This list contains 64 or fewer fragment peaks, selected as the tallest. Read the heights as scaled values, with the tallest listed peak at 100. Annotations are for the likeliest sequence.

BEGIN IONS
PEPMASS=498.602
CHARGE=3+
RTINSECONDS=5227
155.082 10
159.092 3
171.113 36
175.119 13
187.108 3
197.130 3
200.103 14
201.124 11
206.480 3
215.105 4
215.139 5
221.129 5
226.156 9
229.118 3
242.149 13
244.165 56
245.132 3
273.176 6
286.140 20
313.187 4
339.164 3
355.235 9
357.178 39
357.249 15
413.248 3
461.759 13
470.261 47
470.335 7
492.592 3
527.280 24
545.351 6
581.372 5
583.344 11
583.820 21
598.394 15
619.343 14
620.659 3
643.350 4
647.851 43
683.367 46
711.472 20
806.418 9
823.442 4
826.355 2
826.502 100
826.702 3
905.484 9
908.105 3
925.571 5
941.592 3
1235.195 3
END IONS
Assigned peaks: 175.119: y1, 545.351: y4, 273.176: y4++, 823.442: y6, 461.759: y7++, 527.280: y8++, 583.820: y9++, 619.343: y10++, 647.851: y11++, 683.367: y12++, 200.103: b3, 643.350: y5-NH3, 806.418: y6-NH3, 905.484: y7-NH3, 492.592: precursor-H2O+++, 242.149: internal GAL, 313.187: internal AGAL
Top candidate: GAAGALMVYDITRR - 0.99
Modified residues: none | Matched intensity: 34% | Neutral mass: 1492.784 Da
Probably co-isolated: AVDLQILPK, 2+, precursor 498.81. Ions: 171.113: b2, 244.165: y2, 286.140: b3, 357.249: y3, 470.335: y4, 598.394: y5, 711.472: y6, 826.502: y7, 925.571: y8

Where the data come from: The sample under study is from Mus musculus. The digest was prepared with trypsin. The instrument in this experiment was Orbitrap Exploris 480; ions were fragmented by HCD.